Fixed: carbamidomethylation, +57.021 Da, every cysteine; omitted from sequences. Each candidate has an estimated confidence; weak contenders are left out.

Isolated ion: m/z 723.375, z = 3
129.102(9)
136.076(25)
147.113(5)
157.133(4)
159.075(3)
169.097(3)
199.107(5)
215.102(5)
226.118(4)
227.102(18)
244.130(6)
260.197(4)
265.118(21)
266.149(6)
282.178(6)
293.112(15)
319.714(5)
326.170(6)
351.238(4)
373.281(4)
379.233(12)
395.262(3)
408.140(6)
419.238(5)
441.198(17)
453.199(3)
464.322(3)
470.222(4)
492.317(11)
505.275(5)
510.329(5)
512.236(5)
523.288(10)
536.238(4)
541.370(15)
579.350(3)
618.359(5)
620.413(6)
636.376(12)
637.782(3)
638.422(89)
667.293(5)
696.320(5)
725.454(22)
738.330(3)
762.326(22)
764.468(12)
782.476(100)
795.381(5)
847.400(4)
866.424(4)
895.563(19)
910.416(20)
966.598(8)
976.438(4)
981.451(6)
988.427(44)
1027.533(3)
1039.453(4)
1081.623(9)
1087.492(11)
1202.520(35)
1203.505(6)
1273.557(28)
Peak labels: y1 +K 147.113, y2 +L 260.197, y3 +L 373.281, y5 +PA 541.370, y6 +P 638.422, y6++ 319.714, y7 +S 725.454, y8 +G 782.476, y9 +L 895.563, y10 +A 966.598, y11 +D 1081.623, b2 +YE 293.112, b3 +D 408.140, b4 +K 536.238, b6 +PE 762.326, b8 +PE 988.427, b9 +V 1087.492, b10 +D 1202.520, b11 +A 1273.557, y1-H2O 129.102, y8-H2O 764.468, a2 265.118, internal PA 169.097, internal PE-CO 199.107, internal VD 215.102, internal PE 227.102, internal DK 244.130, internal PPA 266.149, internal PEV 326.170, internal PPAL 379.233, internal PALL 395.262, internal PEVD 441.198, internal PEPE 453.199, internal EDKP 470.222, internal PPALL 492.317, internal PEVDA 512.236, internal PEPEVD 667.293, Y immonium 136.076
Proposed peptides:
1. YEDKPEPEVDALGSPPALLK | 0.99
Modified residues: none | Matched intensity: 81% | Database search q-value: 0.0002 | Observed mass: 2167.103 Da | Residues whose order the peaks leave open: Y1-E2, P5-E6, P7-E8, P16-A17

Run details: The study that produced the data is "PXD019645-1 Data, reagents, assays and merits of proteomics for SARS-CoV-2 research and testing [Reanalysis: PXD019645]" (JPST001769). The protein sample was treated with trypsin for digestion. The experiment used Orbitrap Fusion Lumos as its mass spectrometer.